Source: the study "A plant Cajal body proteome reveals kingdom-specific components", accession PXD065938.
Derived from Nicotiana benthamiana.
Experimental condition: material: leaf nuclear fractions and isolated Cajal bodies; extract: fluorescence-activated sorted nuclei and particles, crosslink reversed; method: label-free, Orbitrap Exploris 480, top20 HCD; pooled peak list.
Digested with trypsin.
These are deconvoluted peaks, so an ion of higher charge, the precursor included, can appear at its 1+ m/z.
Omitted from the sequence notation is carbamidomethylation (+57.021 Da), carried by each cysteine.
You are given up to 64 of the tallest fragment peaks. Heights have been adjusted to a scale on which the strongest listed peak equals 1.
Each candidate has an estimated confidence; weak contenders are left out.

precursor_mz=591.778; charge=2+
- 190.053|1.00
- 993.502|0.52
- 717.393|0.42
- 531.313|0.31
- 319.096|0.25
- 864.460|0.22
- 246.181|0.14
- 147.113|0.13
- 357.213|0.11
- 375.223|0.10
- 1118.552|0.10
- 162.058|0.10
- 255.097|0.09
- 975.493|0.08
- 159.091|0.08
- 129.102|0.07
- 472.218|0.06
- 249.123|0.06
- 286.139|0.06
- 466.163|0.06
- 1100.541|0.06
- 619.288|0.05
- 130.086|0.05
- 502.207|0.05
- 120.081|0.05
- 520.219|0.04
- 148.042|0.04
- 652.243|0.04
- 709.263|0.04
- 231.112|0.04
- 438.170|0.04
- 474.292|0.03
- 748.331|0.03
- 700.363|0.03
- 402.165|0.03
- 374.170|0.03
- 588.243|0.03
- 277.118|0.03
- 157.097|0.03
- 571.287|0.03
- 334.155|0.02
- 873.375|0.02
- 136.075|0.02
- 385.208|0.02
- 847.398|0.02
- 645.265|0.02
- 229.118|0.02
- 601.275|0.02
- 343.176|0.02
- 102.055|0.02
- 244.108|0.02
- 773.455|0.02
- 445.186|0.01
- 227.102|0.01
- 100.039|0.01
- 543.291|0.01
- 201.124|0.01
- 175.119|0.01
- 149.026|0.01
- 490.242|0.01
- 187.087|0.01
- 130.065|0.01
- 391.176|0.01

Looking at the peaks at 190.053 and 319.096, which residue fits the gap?
The difference is 129.043, which corresponds to glutamate (E), residue mass 129.043.

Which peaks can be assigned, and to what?
y1 +K = 147.113, y2 +V = 246.181, y3 +E = 375.223, y4 +V = 474.292, y5 +G = 531.313, y6 +W = 717.393, y7 +F = 864.460, y8 +E = 993.502, b1 +[+42.0106]-M[+15.9949] = 190.053, b2 +E = 319.096, b3 +F = 466.163, b4 +W = 652.243, b5 +G = 709.263, y1-H2O = 129.102, y1-NH3 = 130.086, y3-H2O = 357.213, y6-NH3 = 700.363, y8-H2O = 975.493, b2-CH4SO = 255.097, b3-CH4SO = 402.165, b4-CH4SO = 588.243, b5-CH4SO = 645.265, b7-CH4SO = 873.375, a1 = 162.058, a3 = 438.170, int GV = 157.097, int VE-CO = 201.124, int VE = 229.118, int WG = 244.108, int EF-CO = 249.123, int EF = 277.118, int GVE = 286.139, int FW = 334.155, int WGV = 343.176, int GVEV = 385.208, int FWG = 391.176, int WGVE = 472.218, int FWGV = 490.242, int EFWG = 520.219, immonium E = 102.055, immonium F = 120.081, immonium W = 159.091

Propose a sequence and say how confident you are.
[+42.0106]-M[+15.9949]EFWGVEVK
Confidence: very high, 99%
Runners-up: none close

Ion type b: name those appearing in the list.
b1, b2, b3, b4 and b5.

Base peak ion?
At m/z 190.053 the ion is b1, which denotes the first residue (M), charge 1+.

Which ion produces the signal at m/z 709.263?
The peak at m/z 709.263 is b5: the first 5 residues (MEFWG), charge 1+.

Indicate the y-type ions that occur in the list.
y1, y2, y3, y4, y5, y6, y7 and y8.